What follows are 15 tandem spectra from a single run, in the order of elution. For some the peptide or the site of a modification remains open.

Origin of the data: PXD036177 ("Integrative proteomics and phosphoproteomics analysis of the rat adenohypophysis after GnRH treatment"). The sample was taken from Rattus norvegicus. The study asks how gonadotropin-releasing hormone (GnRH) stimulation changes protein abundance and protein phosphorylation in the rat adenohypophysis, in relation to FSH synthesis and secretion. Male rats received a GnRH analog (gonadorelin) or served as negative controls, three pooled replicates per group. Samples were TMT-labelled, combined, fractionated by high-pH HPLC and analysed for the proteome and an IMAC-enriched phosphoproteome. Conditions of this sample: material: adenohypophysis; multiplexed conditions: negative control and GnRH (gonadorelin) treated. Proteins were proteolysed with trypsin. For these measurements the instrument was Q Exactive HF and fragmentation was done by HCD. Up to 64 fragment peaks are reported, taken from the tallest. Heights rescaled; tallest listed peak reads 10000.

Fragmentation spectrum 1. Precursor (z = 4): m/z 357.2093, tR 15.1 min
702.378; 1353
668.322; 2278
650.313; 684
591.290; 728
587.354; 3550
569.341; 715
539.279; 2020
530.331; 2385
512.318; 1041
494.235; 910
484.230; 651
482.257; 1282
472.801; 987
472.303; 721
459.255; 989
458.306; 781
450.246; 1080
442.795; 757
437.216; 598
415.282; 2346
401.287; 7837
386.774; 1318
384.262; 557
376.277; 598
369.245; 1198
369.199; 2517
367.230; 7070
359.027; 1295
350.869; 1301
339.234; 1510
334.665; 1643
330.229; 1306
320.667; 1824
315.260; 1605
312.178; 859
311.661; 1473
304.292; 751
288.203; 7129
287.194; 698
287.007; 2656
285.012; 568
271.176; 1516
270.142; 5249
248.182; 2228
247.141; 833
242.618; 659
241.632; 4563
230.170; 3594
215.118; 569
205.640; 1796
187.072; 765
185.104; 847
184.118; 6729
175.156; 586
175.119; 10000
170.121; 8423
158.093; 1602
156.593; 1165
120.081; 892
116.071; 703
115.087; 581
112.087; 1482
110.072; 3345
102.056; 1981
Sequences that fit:
1. (tmt)-HDGELLRGAAR with an M+2 precursor: good
Fragment matches:
102.056,imm E
110.072,imm H
112.087,imm R-NH3
158.093,y1-NH3+
175.119,y1+
184.118,b1++
230.170,cleaved tag
241.632,b2++
270.142,b3++
334.665,b4++
339.234,a1+
350.869,b7+++
367.230,b1+
482.257,b2+
512.318,ELLR internal
539.279,b3+
650.313,b4-H2O+
668.322,b4+

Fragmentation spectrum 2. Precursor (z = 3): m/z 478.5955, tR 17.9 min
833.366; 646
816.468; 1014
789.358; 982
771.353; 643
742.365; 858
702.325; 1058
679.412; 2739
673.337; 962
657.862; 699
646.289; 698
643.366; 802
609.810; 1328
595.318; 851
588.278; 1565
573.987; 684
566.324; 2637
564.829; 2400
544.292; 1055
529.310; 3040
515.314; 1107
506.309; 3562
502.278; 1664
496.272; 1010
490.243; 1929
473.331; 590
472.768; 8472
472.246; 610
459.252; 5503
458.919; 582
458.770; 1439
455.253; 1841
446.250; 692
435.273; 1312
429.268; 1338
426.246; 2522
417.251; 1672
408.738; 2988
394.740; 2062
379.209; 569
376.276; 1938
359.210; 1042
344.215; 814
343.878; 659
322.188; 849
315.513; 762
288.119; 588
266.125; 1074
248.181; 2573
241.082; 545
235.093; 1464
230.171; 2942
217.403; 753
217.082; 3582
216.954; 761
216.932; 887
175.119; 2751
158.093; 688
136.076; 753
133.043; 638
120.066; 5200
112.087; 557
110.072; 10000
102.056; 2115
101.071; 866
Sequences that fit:
1. (tmt)-AQHLHQLAADT: firm
Fragment matches:
101.071,imm Q
102.056,y1-H2O+
110.072,imm H
120.066,y1+
217.082,y2-H2O+
230.171,cleaved tag
235.093,y2+
266.125,QH internal
288.119,y3-H2O+
379.209,QHL internal
408.738,b5++
429.268,b2+
472.246,y5-H2O+
472.768,b6++
529.310,b7++
564.829,b8++
566.324,b3+
657.862,b10++
679.412,b4+
816.468,b5+

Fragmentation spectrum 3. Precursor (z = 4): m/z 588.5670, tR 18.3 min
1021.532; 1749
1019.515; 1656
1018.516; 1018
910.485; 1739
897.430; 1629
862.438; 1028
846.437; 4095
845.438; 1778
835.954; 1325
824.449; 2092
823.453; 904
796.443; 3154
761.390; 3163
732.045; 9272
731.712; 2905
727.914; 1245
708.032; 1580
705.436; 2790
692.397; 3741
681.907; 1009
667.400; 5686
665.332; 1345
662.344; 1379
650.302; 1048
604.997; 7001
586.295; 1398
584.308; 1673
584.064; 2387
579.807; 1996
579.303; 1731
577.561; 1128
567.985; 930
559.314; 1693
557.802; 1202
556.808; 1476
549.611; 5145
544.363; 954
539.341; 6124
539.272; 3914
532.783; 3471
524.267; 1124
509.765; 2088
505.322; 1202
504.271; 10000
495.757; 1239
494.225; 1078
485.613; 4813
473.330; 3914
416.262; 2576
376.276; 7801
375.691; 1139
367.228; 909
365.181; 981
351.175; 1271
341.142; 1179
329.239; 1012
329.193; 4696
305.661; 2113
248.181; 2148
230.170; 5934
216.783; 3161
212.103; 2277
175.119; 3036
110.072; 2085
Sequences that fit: unknown

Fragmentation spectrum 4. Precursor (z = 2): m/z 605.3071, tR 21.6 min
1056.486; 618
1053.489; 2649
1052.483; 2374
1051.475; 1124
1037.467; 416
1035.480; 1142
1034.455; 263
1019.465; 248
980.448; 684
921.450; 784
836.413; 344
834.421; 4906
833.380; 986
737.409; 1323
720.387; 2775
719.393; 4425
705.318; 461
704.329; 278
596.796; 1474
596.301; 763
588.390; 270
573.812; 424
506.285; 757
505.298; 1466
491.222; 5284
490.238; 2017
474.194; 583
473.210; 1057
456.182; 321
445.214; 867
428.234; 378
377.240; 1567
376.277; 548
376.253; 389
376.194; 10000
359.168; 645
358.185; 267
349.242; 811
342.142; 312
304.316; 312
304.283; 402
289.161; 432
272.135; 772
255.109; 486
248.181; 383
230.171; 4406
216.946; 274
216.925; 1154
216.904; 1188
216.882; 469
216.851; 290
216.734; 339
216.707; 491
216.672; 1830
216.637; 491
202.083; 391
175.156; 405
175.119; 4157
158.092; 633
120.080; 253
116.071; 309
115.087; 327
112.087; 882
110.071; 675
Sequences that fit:
1. (tmt)-FQVDN(deam)SNR: firm
Fragment matches:
112.087,imm R-NH3
120.080,imm F
158.092,y1-NH3+
175.119,y1+
202.083,SN internal
230.171,cleaved tag
272.135,y2-NH3+
289.161,y2+
349.242,a1+
358.185,y3-H2O+
359.168,y3-NH3+
376.194,y3+
377.240,b1+
473.210,y4-H2O+
474.194,y4-NH3+
491.222,y4+
505.298,b2+
596.301,prec-H2O++
596.796,prec-NH3++
705.318,y6+
719.393,b4+
833.380,y7+
834.421,b5+
921.450,b6+

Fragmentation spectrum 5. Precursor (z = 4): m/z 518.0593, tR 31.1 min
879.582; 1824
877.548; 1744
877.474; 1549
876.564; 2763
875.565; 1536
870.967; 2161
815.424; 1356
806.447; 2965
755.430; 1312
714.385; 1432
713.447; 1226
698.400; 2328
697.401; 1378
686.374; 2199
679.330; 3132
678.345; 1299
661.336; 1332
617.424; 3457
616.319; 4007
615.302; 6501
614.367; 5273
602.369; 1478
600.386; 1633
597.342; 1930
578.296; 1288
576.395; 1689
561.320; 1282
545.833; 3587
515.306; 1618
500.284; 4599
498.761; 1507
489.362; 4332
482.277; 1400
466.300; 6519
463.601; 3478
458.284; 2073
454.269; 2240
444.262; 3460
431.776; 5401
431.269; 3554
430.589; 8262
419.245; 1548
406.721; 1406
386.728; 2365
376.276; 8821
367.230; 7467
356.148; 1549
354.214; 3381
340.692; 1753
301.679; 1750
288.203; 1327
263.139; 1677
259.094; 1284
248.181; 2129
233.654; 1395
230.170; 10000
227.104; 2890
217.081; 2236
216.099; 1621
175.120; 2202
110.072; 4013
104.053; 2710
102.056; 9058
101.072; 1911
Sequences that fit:
1. (tmt)-VEGVVQHGSK(tmt)PGLFR with an M+1 precursor: tentative
Fragment matches:
101.072,imm Q
102.056,imm E
110.072,imm H
175.120,y1+
230.170,cleaved tag
458.284,b2+
515.306,b3+
545.833,y8++
614.367,b4+
713.447,b5+

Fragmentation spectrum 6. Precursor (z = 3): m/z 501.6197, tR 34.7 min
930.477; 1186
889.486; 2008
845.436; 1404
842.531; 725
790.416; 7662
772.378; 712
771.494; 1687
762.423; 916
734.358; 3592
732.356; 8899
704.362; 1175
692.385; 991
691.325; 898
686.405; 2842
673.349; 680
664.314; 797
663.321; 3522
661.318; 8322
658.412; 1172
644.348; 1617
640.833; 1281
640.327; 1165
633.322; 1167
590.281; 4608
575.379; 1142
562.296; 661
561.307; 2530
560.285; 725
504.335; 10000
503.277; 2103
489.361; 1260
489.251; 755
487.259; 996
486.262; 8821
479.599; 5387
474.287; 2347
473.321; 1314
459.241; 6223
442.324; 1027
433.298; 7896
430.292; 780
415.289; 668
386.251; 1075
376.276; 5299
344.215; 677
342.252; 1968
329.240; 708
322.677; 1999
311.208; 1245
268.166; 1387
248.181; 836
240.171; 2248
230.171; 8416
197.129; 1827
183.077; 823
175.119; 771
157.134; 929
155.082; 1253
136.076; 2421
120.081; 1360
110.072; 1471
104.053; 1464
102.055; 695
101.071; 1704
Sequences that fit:
1. (tmt)-NDMAALT(-h2o)AAGK(tmt): good
Fragment matches:
104.053,imm M
230.171,cleaved tag
268.166,ALT(-h2o) internal
344.215,b1+
376.276,y1+
386.251,y6++
415.289,y2-H2O+
433.298,y2+
459.241,b2+
504.335,y3+
590.281,b3+
633.322,a4+
658.412,y5+
661.318,b4+
704.362,a5+
732.356,b5+
771.494,y6+
842.531,y7+
845.436,b6+

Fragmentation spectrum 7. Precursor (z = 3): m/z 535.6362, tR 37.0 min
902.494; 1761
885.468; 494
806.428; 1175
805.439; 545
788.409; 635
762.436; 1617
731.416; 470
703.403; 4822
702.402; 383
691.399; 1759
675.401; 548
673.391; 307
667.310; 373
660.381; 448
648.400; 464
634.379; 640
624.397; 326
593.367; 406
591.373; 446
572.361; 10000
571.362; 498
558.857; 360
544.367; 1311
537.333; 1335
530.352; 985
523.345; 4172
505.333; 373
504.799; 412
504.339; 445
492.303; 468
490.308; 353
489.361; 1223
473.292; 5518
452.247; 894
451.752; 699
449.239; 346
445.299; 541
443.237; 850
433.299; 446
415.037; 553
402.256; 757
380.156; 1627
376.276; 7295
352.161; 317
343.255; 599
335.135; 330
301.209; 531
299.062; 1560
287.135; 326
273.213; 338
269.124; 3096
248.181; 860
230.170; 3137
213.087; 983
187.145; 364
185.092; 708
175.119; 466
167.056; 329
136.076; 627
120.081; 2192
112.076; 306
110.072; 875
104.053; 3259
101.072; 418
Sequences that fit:
1. (tmt)-ATAVMPD(-h2o)GQFK(tmt): good
Fragment matches:
101.072,imm Q
104.053,imm M
120.081,imm F
230.170,cleaved tag
273.213,a1+
301.209,b1+
376.276,y1+
380.156,PD(-h2o)GQ internal
402.256,b2+
443.237,y6-NH3++
445.299,a3+
451.752,y6++
473.292,b3+
505.333,y2-H2O+
523.345,y2+
544.367,a4+
572.361,b4+
634.379,y3-NH3+
691.399,y4-NH3+
703.403,b5+
788.409,y5-NH3+
805.439,y5+
885.468,y6-NH3+
902.494,y6+

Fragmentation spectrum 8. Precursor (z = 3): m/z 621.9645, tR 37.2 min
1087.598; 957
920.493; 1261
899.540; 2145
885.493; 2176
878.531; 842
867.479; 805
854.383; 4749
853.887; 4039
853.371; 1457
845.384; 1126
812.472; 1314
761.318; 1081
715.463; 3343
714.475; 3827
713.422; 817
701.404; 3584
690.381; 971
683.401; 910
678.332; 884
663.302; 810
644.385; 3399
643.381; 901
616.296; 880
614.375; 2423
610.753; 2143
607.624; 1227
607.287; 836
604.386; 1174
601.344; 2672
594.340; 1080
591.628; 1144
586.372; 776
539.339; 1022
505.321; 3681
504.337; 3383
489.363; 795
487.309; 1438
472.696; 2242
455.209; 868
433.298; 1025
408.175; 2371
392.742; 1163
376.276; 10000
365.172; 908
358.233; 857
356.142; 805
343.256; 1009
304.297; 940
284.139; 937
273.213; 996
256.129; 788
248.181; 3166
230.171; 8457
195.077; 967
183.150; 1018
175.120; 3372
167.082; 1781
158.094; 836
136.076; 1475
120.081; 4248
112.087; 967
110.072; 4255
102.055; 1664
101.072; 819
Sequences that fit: not identified

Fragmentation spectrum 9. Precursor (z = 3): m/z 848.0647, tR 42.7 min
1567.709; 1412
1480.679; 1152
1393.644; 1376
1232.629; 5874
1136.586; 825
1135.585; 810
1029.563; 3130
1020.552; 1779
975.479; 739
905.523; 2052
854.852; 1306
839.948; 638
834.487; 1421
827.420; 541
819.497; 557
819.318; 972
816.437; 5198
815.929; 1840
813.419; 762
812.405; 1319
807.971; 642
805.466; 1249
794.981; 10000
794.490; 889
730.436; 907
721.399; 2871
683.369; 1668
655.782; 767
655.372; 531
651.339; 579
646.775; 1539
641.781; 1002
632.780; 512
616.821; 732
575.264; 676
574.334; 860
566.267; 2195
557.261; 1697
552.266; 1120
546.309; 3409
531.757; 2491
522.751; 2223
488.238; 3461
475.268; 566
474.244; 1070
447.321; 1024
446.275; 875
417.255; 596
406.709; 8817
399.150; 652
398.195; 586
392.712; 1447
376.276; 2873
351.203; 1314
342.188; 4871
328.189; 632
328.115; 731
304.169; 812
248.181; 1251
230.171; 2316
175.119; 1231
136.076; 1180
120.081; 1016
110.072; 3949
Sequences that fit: not identified

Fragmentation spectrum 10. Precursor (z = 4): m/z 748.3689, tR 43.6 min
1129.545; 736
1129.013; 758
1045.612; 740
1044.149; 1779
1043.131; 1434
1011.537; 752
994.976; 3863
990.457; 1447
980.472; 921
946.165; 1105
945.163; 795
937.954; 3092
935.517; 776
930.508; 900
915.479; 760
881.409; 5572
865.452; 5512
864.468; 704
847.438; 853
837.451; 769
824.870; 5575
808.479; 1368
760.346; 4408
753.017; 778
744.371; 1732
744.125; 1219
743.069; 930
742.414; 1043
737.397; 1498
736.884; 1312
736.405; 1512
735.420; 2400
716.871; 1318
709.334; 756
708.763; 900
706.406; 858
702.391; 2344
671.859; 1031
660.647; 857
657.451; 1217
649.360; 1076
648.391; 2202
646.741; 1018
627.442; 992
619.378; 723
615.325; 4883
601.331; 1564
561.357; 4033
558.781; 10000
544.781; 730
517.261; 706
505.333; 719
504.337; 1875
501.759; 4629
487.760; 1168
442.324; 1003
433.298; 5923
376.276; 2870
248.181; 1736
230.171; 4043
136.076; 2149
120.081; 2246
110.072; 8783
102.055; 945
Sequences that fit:
1. (tmt)-EIETYHNLLEGGQEDFESSGAGK(tmt) + a sodium ion in place of a proton (+21.982 Da) (site open): good
Fragment matches:
102.055,imm E
110.072,imm H
120.081,imm F
136.076,imm Y
230.171,cleaved tag
376.276,y1+
433.298,y2+
501.759,b6++
504.337,y3+
558.781,b7++
561.357,y4+
601.331,b3+
615.325,b8++
648.391,y5+
671.859,b9++
702.391,b4+
709.334,y18+++
735.420,y6+
760.346,y13++
824.870,y14++
847.438,b5-H2O+
864.468,y7+
865.452,b5+
881.409,y15++
937.954,y16++
990.457,b15++
994.976,y17++
1011.537,y8+

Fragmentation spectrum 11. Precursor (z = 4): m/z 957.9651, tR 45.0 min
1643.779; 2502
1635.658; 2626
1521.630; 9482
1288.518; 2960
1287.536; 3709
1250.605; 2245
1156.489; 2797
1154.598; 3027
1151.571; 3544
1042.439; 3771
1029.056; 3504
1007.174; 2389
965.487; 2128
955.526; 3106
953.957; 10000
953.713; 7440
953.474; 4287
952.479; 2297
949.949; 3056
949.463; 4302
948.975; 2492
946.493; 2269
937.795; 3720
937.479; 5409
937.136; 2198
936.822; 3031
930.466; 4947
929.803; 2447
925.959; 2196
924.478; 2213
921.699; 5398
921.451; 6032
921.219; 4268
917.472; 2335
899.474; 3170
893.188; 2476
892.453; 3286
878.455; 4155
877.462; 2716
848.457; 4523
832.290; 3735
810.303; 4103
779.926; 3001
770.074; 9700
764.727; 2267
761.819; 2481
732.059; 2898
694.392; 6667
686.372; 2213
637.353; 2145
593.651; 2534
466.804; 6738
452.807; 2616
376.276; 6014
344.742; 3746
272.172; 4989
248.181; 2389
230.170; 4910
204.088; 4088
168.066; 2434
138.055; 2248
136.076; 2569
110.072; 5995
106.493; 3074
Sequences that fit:
1. (tmt)-TK(tmt)PFPWGDGNHTLFHNPHMNPLPTGYEDE, carrying a sodium ion in place of a proton (+21.982 Da) at an undetermined site: tentative
Fragment matches:
110.072,imm H
136.076,imm Y
230.170,cleaved tag
344.742,b2++
466.804,b4++
637.353,b13+++
686.372,b14+++
694.392,b8++
732.059,b15+++
770.074,b16+++
779.926,b10++
832.290,y7+
848.457,b11++
929.803,b20+++
953.474,prec-H2O++++
953.713,prec-NH3++++
953.957,prec-NH3++++ isotope
955.526,b13++
1029.056,b14++
1042.439,y9+
1154.598,b16++
1156.489,y10+
1287.536,y11+
1521.630,y13+
1635.658,y14+

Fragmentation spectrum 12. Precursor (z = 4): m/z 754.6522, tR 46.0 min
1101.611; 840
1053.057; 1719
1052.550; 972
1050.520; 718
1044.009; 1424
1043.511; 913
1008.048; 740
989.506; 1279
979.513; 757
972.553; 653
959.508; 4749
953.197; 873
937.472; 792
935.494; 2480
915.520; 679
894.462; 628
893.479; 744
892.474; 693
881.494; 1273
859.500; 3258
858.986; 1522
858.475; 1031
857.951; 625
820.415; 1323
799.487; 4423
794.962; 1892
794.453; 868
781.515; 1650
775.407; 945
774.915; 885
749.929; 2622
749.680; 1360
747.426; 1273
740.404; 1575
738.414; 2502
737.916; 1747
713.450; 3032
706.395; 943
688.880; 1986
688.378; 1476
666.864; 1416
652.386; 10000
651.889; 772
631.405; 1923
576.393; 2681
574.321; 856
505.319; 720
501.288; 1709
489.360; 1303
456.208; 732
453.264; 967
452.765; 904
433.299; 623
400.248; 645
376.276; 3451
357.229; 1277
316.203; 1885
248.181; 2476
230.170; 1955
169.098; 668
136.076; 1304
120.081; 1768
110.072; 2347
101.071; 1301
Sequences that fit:
1. (tmt)-RYSIQNAQAAFC(cam)FSETIPAPTGK(tmt): good
Fragment matches:
101.071,imm Q
120.081,imm F
136.076,imm Y
230.170,cleaved tag
316.203,y4++
376.276,y1+
400.248,y6++
433.299,y2+
631.405,y4+
666.864,b10++
688.880,y11++
740.404,b11++
799.487,y6+
820.415,b12++
859.500,b5-H2O+
937.472,b14++
1043.511,b16-H2O++
1044.009,b16-NH3++

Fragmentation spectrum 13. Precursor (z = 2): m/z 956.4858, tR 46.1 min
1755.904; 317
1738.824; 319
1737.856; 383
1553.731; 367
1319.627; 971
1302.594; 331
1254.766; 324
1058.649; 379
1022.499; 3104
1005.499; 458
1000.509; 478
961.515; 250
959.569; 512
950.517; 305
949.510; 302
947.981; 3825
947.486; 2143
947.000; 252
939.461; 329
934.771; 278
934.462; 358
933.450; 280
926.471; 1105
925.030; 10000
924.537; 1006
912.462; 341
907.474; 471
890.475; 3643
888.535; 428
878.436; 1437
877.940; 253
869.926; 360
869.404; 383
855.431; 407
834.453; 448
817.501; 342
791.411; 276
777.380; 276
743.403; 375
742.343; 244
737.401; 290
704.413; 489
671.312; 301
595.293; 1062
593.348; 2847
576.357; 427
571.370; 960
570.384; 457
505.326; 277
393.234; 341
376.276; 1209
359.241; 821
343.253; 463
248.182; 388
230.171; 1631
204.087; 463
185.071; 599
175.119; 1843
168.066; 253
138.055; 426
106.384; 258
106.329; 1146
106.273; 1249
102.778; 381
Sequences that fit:
1. (tmt)-ILDQGEDFPASELAR, carrying a sodium ion in place of a proton (+21.982 Da) at an undetermined site: good
Fragment matches:
175.119,y1+
230.171,cleaved tag
343.253,b1+
359.241,y3+
593.348,b3+
743.403,y7+
890.475,y8+
907.474,b6+
947.486,prec-H2O++
947.981,prec-NH3++
1005.499,y9+
1022.499,b7+
1302.594,y12-NH3+
1319.627,y12+
1553.731,b12+
1737.856,b14+

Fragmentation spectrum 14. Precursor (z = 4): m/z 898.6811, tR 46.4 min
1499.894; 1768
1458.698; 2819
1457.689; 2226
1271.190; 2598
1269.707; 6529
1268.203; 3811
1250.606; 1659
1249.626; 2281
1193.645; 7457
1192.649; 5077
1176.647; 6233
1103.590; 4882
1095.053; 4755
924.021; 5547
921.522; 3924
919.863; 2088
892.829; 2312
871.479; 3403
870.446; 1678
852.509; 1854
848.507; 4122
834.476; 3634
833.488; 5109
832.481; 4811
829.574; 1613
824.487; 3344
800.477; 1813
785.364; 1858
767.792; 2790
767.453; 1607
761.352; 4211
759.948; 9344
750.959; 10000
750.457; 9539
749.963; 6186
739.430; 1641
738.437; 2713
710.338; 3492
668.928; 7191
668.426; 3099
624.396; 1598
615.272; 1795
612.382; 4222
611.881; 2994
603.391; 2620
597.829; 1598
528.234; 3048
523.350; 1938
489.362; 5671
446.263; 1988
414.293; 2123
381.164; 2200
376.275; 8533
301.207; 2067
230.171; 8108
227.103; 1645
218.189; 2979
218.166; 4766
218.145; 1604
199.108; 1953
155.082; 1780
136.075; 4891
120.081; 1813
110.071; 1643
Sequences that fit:
1. (tmt)-C(triox)FSIDNPGYEPEVVAVHPGGDTVAVGGSDGNVR: tentative
Fragment matches:
110.071,imm H
120.081,imm F
136.075,imm Y
230.171,cleaved tag
381.164,b1+
528.234,b2+
615.272,b3+
710.338,b4-H2O+
761.352,y8+
1095.053,y23++
1457.689,y16+
1458.698,y16+ isotope

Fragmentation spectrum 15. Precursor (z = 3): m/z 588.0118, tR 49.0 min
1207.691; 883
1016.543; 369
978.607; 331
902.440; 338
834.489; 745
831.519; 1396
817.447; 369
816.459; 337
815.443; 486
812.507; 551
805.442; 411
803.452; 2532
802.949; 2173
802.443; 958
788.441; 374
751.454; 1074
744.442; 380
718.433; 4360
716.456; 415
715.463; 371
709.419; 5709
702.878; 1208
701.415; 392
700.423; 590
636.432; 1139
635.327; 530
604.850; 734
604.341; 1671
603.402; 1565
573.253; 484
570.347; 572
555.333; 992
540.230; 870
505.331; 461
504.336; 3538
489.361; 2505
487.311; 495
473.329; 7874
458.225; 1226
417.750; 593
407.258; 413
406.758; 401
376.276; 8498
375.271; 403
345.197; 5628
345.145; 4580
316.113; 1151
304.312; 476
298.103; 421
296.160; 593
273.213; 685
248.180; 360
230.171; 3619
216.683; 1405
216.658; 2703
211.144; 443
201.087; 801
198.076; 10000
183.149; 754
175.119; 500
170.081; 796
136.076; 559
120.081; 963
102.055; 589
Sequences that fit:
1. (tmt)-DPIPYLPPLEK(tmt) + a sodium ion in place of a proton (+21.982 Da) (site open): good
Fragment matches:
136.076,imm Y
230.171,cleaved tag
345.197,b1+
376.276,y1+
417.750,y5++
555.333,b3+
709.419,y10++
815.443,b5+
834.489,y5+
1207.691,y8+